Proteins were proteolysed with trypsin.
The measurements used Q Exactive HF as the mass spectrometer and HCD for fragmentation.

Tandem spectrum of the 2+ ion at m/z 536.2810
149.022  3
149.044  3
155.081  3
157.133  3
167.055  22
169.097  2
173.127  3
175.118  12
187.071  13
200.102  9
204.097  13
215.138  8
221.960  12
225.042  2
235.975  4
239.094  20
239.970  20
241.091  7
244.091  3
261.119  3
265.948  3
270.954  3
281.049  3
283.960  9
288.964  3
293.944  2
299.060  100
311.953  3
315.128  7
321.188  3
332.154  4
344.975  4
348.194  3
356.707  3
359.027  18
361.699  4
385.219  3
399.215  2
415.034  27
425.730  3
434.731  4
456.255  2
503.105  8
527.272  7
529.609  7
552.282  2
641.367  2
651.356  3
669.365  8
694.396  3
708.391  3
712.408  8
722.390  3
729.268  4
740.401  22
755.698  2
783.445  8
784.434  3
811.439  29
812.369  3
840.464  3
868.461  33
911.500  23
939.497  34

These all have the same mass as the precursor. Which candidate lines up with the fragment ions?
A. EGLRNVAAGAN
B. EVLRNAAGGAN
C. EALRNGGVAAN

Choice A, EGLRNVAAGAN.

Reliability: 99%
Peak assignments: 187.071 [b2], 200.102 [internal AAG], 204.097 [y2], 244.091 [y3-NH3], 261.119 [y3], 315.128 [y4-NH3], 332.154 [y4], 361.699 [b7-H2O²⁺], 425.730 [b9-H2O²⁺], 434.731 [b9²⁺], 456.255 [b4], 527.272 [precursor-H2O²⁺], 552.282 [b5-H2O], 641.367 [a6], 651.356 [b6-H2O], 669.365 [b6], 712.408 [a7], 722.390 [b7-H2O], 740.401 [b7], 783.445 [a8], 811.439 [b8], 840.464 [a9], 868.461 [b9], 911.500 [a10], 939.497 [b10]